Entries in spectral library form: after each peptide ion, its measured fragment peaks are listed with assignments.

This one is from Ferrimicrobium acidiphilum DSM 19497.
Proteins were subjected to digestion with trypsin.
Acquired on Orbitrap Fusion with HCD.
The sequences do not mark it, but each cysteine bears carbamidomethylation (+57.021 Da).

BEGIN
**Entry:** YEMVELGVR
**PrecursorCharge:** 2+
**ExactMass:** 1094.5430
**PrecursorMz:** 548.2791
m/z;abundance;ion
104.053;0.097;Imm-M
107.338;0.038;
120.080;0.060;
136.076;0.396;Imm-Y
137.014;0.046;
158.150;0.053;
173.395;0.626;
175.119;0.174;y1
244.166;0.074;
265.119;0.409;a2
293.114;0.337;b2
303.178;0.126;
312.682;0.073;
331.208;0.074;y3
362.640;0.073;
400.702;0.070;
416.263;0.227;
444.295;0.146;y4
451.577;0.074;
468.748;0.066;
475.227;0.086;
488.206;0.073;
515.293;0.070;
542.305;0.204;
573.337;0.285;y5
586.369;0.362;
601.328;0.101;
602.254;0.349;
650.340;0.086;
672.406;0.366;y6
688.343;0.115;
701.397;0.509;
746.938;0.077;
803.449;1.000;y7
814.481;0.135;
815.471;0.083;
830.366;0.769;
831.381;0.090;
929.510;0.094;
932.487;0.186;y8
981.490;0.091;
END
ID confidence: 99%

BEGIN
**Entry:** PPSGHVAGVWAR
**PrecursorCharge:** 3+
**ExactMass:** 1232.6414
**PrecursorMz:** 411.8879
m/z;abundance;ion
120.081;0.324;
129.102;0.124;
130.066;0.053;
130.086;0.053;
132.102;0.821;
136.075;0.150;
143.118;0.070;
147.112;0.102;
147.842;0.052;
157.134;0.082;
159.091;0.163;Imm-W
170.060;0.098;
173.392;0.188;
175.119;0.240;y1
185.165;0.295;
203.139;0.346;
213.160;0.125;
219.150;0.183;
224.618;0.085;
228.135;0.074;internal VAG
238.617;0.141;b5++
247.144;0.111;
251.151;0.158;
253.094;0.114;
257.080;0.058;
284.150;0.053;
288.150;0.078;b6++
300.156;0.048;
327.203;0.124;internal VAGV
352.180;0.053;b8++
366.177;0.131;
371.205;0.083;y7-NH3++
379.174;0.083;internal PSGH
385.257;0.281;
403.213;0.109;
424.236;0.089;
432.236;0.124;y3
437.215;0.364;
442.232;0.062;
448.231;0.087;a5
476.227;0.340;b5
477.238;0.062;
498.343;0.125;
508.253;0.351;
520.272;0.057;y10++
522.302;0.084;
550.299;0.436;
555.317;0.055;
568.806;0.121;y11++
576.314;0.061;
579.291;0.372;
588.327;0.355;y5
593.345;0.145;
603.328;0.055;
612.385;0.877;
621.338;1.000;
636.363;0.055;
653.287;0.059;
659.364;0.460;y6
664.380;0.144;
674.346;0.062;
692.375;0.433;
725.471;0.194;
758.433;0.447;y7
END
ID confidence: 99%

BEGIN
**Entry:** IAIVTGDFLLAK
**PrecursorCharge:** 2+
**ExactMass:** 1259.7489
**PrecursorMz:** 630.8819
m/z;abundance;ion
120.080;0.044;Imm-F
121.138;0.037;
122.345;0.038;
129.102;0.040;y1-H2O
150.579;0.051;
157.134;0.152;a2
173.380;0.064;
173.393;0.734;
185.128;0.410;b2
185.165;0.152;
194.493;0.045;
207.099;0.048;
213.163;0.065;
218.151;0.059;y2
298.214;0.289;b3
331.235;0.094;y3
591.389;0.082;y5
647.335;0.102;
763.438;0.330;y7
817.452;0.064;b8
864.485;1.000;y8
963.552;0.731;y9
1002.592;0.069;
1076.634;0.273;y10
1147.672;0.163;y11
END
ID confidence: 99%